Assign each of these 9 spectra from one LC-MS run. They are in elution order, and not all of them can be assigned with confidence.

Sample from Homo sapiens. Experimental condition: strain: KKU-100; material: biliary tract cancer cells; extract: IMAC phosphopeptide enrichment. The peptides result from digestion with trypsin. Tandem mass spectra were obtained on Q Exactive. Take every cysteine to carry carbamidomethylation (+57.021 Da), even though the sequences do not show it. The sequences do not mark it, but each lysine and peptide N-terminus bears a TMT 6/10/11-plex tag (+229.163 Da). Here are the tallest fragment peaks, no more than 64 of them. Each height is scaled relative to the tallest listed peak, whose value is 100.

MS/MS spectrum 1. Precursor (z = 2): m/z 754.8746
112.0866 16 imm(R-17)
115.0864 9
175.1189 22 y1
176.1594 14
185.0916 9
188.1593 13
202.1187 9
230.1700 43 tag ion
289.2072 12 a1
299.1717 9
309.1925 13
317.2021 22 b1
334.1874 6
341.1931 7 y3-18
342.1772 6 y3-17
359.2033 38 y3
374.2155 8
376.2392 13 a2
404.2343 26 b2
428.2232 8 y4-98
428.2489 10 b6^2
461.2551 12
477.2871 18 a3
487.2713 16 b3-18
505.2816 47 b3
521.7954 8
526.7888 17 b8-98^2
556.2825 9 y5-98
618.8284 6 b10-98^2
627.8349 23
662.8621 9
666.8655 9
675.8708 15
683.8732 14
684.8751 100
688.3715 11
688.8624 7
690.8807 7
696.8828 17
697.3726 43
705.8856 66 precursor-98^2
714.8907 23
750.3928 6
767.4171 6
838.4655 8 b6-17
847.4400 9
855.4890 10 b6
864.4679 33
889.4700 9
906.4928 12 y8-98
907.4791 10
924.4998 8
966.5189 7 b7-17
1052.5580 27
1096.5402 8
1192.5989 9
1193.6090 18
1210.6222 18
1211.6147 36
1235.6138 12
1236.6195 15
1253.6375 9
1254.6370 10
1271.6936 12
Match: SSTPPRQS[Phospho]PSR
Est. probability: 99%
Molecular formula: C56[13C]4H103N19[15N]O23P; Theoretical neutral mass: 1507.7347 Da; Neutral mass: 1507.735 Da

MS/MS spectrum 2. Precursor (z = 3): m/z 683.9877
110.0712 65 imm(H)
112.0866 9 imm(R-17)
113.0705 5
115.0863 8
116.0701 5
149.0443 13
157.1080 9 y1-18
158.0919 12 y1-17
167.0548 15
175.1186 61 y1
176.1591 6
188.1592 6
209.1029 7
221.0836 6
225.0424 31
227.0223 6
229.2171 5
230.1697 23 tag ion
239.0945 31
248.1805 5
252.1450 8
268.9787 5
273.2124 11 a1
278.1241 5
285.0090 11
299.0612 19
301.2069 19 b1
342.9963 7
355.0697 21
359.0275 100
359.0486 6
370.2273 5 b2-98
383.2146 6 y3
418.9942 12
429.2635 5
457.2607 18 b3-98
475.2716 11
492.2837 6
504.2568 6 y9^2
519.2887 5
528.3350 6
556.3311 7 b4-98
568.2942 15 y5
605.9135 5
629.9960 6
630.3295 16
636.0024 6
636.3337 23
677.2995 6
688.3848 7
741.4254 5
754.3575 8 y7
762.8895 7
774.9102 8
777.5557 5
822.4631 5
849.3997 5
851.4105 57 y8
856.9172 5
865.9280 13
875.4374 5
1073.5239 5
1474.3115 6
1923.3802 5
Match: AS[Phospho]SVNQM[Oxidation]RPGEGQAHR
Est. probability: 65%
Other contenders: ASS[Phospho]VNQM[Oxidation]RPGEGQAHR (30%)
Neutral mass: 2048.941 Da

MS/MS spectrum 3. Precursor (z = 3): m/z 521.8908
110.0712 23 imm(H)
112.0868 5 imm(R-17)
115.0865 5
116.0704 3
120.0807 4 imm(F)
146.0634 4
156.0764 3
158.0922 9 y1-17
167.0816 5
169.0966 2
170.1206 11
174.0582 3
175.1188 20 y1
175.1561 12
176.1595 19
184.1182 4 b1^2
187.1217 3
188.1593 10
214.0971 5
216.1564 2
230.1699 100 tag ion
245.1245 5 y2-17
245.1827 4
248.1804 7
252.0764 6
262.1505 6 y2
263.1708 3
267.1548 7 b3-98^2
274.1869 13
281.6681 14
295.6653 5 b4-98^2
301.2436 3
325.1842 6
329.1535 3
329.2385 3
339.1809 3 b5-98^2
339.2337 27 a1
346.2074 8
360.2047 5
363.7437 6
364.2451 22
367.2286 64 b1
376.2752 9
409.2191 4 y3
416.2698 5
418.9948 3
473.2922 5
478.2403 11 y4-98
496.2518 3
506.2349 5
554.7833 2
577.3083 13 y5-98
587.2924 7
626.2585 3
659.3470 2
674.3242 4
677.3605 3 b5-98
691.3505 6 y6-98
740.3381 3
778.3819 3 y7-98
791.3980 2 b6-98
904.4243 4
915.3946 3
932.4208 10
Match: HPS[Phospho]GSNVS[Phospho]FSR
Est. probability: 99%
Molecular formula: C57[13C]4H97N18[15N]O25P2; Theoretical neutral mass: 1562.6483 Da; Neutral mass: 1562.651 Da

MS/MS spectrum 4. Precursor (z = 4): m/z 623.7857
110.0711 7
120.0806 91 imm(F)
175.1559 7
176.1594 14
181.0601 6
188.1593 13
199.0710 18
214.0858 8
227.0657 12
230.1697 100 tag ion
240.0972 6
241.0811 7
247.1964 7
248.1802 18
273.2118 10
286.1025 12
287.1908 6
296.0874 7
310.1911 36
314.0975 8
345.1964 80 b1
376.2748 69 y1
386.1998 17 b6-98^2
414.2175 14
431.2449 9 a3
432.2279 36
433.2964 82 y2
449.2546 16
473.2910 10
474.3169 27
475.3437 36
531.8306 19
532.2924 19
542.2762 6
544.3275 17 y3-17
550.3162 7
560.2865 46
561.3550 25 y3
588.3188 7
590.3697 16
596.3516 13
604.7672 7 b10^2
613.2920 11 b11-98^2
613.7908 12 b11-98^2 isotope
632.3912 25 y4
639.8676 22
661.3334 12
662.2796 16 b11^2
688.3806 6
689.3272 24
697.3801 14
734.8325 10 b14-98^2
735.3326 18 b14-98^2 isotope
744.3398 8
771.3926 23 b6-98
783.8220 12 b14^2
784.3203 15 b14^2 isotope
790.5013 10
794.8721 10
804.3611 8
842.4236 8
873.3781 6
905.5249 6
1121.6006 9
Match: DGGRSS[Phospho]PGGQDEGGFM[Oxidation]AQGK
Est. probability: 70%
Other contenders: DGGRS[Phospho]SPGGQDEGGFM[Oxidation]AQGK (15%)
Neutral mass: 2491.114 Da

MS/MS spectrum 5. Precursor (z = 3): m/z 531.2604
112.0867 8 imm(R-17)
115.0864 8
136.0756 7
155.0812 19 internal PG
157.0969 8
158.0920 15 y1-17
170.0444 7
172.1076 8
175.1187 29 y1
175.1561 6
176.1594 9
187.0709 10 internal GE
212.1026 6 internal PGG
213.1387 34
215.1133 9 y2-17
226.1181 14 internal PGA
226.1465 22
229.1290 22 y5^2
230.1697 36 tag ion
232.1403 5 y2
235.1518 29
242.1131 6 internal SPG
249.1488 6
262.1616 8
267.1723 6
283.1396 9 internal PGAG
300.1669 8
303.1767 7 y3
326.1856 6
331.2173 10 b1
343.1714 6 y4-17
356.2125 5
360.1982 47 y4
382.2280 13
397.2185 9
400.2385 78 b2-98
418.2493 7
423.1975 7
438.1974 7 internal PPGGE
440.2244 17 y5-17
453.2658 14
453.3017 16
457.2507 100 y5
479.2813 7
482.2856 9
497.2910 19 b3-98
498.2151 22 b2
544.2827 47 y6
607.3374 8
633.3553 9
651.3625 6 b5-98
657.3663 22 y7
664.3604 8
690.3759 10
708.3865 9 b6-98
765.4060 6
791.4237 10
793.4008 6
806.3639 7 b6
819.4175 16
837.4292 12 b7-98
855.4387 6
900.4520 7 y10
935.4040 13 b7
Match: TS[Phospho]PPGGELSPGAGR
Est. probability: 98%
Molecular formula: C61[13C]4H108N18[15N]O25P; Theoretical neutral mass: 1590.7606 Da; Neutral mass: 1590.759 Da

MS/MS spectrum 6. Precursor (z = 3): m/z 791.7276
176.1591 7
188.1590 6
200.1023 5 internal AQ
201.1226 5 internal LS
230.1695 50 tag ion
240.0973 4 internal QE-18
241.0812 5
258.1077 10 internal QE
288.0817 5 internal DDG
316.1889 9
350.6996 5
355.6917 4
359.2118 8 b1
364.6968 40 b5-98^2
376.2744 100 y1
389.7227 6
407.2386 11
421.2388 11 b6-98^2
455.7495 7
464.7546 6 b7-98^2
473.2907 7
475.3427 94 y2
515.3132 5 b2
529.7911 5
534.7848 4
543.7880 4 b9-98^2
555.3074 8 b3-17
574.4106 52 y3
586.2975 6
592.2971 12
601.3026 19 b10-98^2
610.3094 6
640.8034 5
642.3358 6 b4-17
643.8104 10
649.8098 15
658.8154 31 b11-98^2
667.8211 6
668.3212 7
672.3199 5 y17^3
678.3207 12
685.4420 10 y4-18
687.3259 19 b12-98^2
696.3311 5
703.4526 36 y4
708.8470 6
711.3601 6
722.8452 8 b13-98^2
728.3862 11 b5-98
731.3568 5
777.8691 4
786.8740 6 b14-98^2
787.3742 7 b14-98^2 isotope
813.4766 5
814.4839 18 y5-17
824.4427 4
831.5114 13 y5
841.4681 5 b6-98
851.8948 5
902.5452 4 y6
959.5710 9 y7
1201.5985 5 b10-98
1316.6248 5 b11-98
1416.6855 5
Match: ERGSS[Phospho]LSGTDDGAQEVVK
Est. probability: 80%
Other contenders: ERGS[Phospho]SLSGTDDGAQEVVK (20%)
Neutral mass: 2372.161 Da

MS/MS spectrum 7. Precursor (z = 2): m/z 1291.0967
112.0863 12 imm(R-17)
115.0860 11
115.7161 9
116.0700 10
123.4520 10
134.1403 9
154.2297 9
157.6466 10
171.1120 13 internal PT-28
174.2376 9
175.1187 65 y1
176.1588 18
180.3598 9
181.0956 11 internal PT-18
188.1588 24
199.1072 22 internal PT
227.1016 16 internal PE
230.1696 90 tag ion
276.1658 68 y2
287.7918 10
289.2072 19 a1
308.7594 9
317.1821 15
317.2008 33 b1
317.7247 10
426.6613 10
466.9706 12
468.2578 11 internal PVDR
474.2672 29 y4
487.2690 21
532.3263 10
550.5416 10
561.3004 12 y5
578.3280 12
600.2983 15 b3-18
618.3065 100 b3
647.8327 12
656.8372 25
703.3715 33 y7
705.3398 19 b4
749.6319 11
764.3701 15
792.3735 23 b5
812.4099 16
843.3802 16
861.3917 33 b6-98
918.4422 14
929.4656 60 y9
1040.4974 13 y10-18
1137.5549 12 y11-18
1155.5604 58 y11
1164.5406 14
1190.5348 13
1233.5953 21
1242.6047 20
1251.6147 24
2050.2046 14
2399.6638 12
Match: SWDSSS[Phospho]PVDRPEPEAASPTTR
Est. probability: 95%
Molecular formula: C103[13C]4H167N29[15N]O42P; Theoretical neutral mass: 2580.1696 Da; Neutral mass: 2580.179 Da

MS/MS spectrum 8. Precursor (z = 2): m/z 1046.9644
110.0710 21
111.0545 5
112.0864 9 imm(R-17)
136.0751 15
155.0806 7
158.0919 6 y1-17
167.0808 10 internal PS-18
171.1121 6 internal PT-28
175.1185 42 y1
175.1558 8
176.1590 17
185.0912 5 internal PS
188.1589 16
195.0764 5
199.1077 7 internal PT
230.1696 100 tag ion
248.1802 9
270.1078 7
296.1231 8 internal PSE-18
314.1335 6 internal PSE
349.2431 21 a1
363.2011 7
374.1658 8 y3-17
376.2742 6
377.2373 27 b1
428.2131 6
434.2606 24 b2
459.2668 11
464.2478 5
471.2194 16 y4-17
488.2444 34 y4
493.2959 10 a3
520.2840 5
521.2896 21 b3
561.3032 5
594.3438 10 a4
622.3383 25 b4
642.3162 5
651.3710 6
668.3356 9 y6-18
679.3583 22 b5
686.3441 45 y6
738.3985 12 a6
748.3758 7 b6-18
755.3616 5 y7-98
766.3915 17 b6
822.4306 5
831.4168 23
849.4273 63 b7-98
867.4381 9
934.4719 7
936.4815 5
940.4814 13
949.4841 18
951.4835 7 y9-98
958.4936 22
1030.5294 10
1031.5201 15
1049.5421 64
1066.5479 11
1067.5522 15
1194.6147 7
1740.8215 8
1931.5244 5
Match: FGSTGST[Phospho]PPVS[Phospho]PTPSER
Est. probability: 95%
Molecular formula: C81[13C]4H136N21[15N]O35P2; Theoretical neutral mass: 2091.9118 Da; Neutral mass: 2091.914 Da

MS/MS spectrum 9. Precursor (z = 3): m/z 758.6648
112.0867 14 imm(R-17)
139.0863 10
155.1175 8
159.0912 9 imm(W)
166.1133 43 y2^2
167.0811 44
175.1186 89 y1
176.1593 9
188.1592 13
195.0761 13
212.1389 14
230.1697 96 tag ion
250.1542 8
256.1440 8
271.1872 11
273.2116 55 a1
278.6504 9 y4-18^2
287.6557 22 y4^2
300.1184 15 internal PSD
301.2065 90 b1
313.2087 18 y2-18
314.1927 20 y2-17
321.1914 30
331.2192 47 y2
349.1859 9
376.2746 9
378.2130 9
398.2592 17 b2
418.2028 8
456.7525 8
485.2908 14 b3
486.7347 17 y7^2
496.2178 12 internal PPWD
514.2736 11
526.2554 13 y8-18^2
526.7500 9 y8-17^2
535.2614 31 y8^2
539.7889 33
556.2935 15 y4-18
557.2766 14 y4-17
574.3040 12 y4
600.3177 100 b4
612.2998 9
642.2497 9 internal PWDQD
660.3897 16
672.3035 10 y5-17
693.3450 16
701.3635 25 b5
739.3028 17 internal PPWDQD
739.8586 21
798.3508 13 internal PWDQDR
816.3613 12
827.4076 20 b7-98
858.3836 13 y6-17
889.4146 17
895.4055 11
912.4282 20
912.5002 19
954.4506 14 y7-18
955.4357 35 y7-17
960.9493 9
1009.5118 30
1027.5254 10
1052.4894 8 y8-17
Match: APSDTGS[Phospho]LS[Phospho]PPWDQDRR
Est. probability: 95%
Molecular formula: C87[13C]4H143N26[15N]O37P2; Theoretical neutral mass: 2272.9718 Da; Neutral mass: 2272.973 Da